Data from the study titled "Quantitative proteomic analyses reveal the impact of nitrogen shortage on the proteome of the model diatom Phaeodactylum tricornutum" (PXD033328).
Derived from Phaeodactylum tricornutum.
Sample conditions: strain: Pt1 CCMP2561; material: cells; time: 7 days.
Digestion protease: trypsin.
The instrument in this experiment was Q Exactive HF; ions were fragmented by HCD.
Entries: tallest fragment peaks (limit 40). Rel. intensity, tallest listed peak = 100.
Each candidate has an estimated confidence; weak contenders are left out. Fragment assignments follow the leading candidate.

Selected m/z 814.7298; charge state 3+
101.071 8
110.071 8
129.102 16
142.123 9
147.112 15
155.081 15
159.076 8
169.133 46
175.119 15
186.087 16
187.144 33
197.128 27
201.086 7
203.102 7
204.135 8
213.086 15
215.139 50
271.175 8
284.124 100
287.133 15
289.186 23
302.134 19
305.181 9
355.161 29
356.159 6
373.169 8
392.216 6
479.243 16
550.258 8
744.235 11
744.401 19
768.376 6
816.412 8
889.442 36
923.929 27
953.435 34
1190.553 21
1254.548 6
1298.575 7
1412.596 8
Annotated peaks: 101.071 Imm-Q, 110.071 Imm-H, 129.102 y1-H2O, 147.112 y1, 187.144 a2, 197.128 b2-H2O, 204.135 y2, 215.139 b2, 287.133 internal TGQ, 305.181 y3, 392.216 y4, 479.243 y5, 550.258 internal PVTHD, 768.376 y8, 923.929 y19++, 953.435 y10, 1412.596 y15
Call: LTGQPVPVTHDGTADANSTTSSTGK
ID confidence: 0.90
Molecular formula: C100H164N30O41; Theoretical neutral mass: 2441.1670 Da; Precursor mass error: +0.2 ppm; Species: Phaeodactylum tricornutum; Order taken from the database: L1-T2, G3-V6, P7-H10, D11-D15, A16-N17, S18-T20